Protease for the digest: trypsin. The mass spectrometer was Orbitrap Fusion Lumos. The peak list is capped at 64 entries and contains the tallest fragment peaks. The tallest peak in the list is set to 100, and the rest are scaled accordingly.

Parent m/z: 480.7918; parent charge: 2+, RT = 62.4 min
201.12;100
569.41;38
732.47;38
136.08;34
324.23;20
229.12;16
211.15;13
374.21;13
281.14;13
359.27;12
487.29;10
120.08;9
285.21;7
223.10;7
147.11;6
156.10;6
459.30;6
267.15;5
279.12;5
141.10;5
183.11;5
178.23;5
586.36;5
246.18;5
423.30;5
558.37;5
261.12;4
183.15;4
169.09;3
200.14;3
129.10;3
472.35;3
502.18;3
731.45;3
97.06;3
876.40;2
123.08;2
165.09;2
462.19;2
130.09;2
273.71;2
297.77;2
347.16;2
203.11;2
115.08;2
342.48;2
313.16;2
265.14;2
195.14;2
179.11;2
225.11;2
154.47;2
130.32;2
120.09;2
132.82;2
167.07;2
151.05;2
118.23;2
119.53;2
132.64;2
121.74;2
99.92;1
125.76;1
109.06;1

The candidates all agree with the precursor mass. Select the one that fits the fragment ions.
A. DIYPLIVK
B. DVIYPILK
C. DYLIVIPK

Candidate A: DIYPLIVK.

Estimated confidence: 99%
Marked peaks: 129.10 is y1-H2O, 130.09 is y1-NH3, 136.08 is imm. Y, 147.11 is y1, 183.15 is PL-CO internal, 201.12 is a2, 211.15 is PL internal, 229.12 is b2, 246.18 is y2, 261.12 is YP internal, 285.21 is y5^2, 324.23 is PLI internal, 359.27 is y3, 374.21 is IYP internal, 423.30 is PLIV internal, 472.35 is y4, 487.29 is IYPL internal, 569.41 is y5, 732.47 is y6